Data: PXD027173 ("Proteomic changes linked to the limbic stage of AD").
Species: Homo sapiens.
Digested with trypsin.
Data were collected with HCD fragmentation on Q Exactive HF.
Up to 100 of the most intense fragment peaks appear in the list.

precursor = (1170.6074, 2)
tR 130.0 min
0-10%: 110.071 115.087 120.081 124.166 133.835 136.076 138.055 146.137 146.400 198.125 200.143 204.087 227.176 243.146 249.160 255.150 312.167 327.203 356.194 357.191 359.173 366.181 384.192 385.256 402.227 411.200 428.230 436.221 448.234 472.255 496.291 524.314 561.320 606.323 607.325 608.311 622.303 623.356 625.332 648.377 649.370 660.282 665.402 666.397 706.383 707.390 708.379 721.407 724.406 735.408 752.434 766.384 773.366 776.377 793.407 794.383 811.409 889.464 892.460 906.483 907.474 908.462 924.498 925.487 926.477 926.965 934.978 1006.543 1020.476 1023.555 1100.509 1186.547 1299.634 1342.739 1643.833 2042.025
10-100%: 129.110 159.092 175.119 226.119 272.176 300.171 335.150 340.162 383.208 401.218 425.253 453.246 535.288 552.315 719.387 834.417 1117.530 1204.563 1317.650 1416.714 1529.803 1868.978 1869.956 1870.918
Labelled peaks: {"175.119": "y1", "335.150": "y2", "448.234": "y3", "561.320": "y4", "719.387": "y6", "834.417": "y7", "1020.476": "y9", "1117.530": "y10", "1204.563": "y11", "1317.650": "y12", "1416.714": "y13", "1529.803": "y14", "1643.833": "y15", "934.978": "y17^2", "300.171": "b2", "401.218": "b3", "472.255": "b4", "811.409": "b7", "924.498": "b8", "1023.555": "b9", "1100.509": "y10-NH3", "1186.547": "y11-H2O", "1299.634": "y12-H2O", "926.477": "y17-NH3^2", "383.208": "b3-H2O", "793.407": "b7-H2O", "794.383": "b7-NH3", "906.483": "b8-H2O", "907.474": "b8-NH3", "1006.543": "b9-NH3", "272.176": "a2", "198.125": "internal PQ-CO", "226.119": "internal PQ", "227.176": "internal LI", "327.203": "internal NLV", "340.162": "internal PQN", "356.194": "internal QNL", "411.200": "internal APQN", "453.246": "internal PQNL", "552.315": "internal PQNLV", "665.402": "internal PQNLVL", "159.092": "immonium W"}
Suggested sequence: WITAPQNLVLSPGEDGTLIC[Carbamidomethyl]R (confidence 0.99)
Mods: carbamidomethylation on C20
Molecular formula: C103H166N28O32S
Calculated mass: 2339.1944 Da
Precursor error: +2.5 ppm
Matched intensity: 69%
Cleavages seen: 16 of 20
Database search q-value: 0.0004
Protein match: Neuronal cell adhesion molecule (NRCAM, Q92823)
Position in protein: 363-383
Taxon: Homo sapiens
Precursor neutral mass: 2339.200 Da
Cleavage: one end was not made by the enzyme
Order taken from the database: W1-I2, P5-Q6, G13-E14, G16-T17